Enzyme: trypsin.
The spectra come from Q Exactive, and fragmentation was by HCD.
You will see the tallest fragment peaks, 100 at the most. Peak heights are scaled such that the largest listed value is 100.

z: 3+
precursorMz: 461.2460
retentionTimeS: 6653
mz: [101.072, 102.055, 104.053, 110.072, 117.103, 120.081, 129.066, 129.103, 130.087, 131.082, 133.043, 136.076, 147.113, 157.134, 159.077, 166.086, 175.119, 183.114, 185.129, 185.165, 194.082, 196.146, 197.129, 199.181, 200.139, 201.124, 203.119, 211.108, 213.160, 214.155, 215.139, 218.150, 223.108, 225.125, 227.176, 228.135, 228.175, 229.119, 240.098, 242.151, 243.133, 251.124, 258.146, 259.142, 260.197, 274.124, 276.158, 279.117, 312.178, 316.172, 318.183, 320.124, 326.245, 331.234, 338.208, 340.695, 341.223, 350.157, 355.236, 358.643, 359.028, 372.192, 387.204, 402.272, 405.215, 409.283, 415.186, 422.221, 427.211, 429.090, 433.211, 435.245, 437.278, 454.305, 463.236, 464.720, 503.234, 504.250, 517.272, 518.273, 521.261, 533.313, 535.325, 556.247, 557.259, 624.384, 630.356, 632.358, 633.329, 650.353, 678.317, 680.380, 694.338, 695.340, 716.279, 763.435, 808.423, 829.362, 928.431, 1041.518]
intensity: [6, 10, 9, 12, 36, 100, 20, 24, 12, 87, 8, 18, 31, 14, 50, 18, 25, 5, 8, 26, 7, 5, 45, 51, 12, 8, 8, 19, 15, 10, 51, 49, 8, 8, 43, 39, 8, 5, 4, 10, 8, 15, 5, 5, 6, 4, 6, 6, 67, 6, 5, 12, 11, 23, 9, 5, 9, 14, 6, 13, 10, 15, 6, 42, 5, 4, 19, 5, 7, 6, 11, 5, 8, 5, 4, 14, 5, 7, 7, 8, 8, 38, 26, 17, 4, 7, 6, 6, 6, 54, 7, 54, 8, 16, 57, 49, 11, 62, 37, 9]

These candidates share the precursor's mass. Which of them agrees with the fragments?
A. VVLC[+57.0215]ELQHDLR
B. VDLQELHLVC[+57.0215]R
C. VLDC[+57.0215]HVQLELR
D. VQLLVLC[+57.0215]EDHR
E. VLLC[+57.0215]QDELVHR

The answer is D, VQLLVLC[+57.0215]EDHR.

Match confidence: 99%
Matched peaks: 175.119 [y1 +R], 312.178 [y2 +H], 556.247 [y4 +ED], 716.279 [y5 +C[+57.0215]], 358.643 [y5^2], 829.362 [y6 +L], 415.186 [y6^2], 928.431 [y7 +V], 464.720 [y7^2], 1041.518 [y8 +L], 521.261 [y8^2], 228.135 [b2 +VQ], 341.223 [b3 +L], 454.305 [b4 +L], 211.108 [b2-17], 437.278 [b4-17], 200.139 [a2], 326.245 [internal LLV], 355.236 [internal QLL], 101.072 [imm Q], 102.055 [imm E], 110.072 [imm H], 133.043 [imm C(cam)]